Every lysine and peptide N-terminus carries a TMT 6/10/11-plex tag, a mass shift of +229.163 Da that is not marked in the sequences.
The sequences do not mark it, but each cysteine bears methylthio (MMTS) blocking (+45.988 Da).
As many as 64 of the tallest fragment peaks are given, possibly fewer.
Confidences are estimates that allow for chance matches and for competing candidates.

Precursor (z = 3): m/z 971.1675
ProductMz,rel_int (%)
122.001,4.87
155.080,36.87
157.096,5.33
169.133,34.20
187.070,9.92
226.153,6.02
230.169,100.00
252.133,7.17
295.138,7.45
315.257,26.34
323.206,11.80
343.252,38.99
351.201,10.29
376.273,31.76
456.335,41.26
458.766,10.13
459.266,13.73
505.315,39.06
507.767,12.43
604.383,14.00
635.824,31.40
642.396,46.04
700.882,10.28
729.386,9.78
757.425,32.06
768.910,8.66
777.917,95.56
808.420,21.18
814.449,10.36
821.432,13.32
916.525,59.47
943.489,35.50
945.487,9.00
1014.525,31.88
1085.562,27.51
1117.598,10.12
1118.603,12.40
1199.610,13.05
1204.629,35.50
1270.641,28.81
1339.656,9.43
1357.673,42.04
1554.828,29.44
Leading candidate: IIADDGEAANASPGPVSGGSPSQVEK [secure]
Modified residues: only the fixed ones; Elemental formula: C118[13C]8H205N31[15N]2O45; Theoretical neutral mass: 2910.4976 Da; Organism: Rattus norvegicus; Residues whose order the peaks leave open: A3-D4, P15-V16, G18-S20, P21-Q23
Peak annotations:
230.17  intact tag
777.92  y14++
916.53  y6
642.40  b4
1357.67  b12
456.34  b2
505.32  y2
343.25  b1
155.08  internal-PG
943.49  b7
1204.63  y10
757.43  b5
1014.53  b8
376.27  y1
1554.83  y14
1270.64  b11
1085.56  b9
315.26  a1
604.38  y3
821.43  y15++
1199.61  b10
1118.60  y9 iso1
814.45  b6
351.20  internal-PGPV
700.88  y12++
458.77  y6++
1117.60  y9
187.07  internal-AD
729.39  y13++
1339.66  b12-H2O
768.91  y14-H2O++
252.13  internal-PGP

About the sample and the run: Species in the dataset: Mus musculus and Rattus norvegicus. The digest was prepared with trypsin. Which instrument? Q Exactive HF.